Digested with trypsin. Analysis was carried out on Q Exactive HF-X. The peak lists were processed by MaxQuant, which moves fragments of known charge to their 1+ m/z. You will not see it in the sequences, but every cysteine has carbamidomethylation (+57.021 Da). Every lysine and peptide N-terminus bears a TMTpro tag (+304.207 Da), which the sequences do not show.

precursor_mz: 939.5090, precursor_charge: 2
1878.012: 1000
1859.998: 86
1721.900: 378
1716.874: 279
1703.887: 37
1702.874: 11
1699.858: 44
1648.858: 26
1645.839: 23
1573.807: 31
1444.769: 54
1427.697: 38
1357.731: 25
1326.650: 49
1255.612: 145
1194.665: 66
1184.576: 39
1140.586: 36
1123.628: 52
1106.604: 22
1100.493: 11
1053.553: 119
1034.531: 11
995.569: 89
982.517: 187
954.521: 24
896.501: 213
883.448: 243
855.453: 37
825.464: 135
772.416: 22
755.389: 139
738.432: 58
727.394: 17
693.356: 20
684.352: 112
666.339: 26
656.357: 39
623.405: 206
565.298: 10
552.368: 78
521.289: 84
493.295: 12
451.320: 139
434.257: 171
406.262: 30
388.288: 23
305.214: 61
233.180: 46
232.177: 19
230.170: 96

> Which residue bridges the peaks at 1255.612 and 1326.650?
Here the gap is 71.038, a match for alanine (A) with its residue mass of 71.037.

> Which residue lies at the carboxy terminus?
Residue: lysine (K).

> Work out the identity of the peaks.
305.214 -> intact tag, 406.262 -> a(1), 434.257 -> b(1), 451.320 -> y(1), 493.295 -> a(2), 521.289 -> b(2), 552.368 -> y(2), 623.405 -> y(3), 656.357 -> a(3), 666.339 -> b(3)-18, 684.352 -> b(3), 727.394 -> a(4), 738.432 -> y(4), 755.389 -> b(4), 825.464 -> y(5), 855.453 -> a(5), 883.448 -> b(5), 896.501 -> y(6), 954.521 -> a(6), 982.517 -> b(6), 995.569 -> y(7), 1053.553 -> b(7), 1106.604 -> y(8)-17, 1123.628 -> y(8), 1140.586 -> b(8), 1194.665 -> y(9), 1255.612 -> b(9), 1326.650 -> b(10), 1357.731 -> y(10), 1427.697 -> b(11), 1444.769 -> y(11), 1878.012 -> parent

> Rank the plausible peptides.
ESYAQVASDATK, 0.99

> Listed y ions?
y1, y2, y3, y4, y5, y6, y7, y8, y9, y10 and y11.

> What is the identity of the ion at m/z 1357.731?
mz=1357.731; ion=y(10); description=the last 10 residues (YAQVASDATK), charge 1+

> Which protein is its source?
Protein unc-45 homolog B (UNC45B, A0A9F2WF69), residues 55 to 66.

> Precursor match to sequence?
m/z calculated: 939.5087. Resulting error: +0.4 ppm.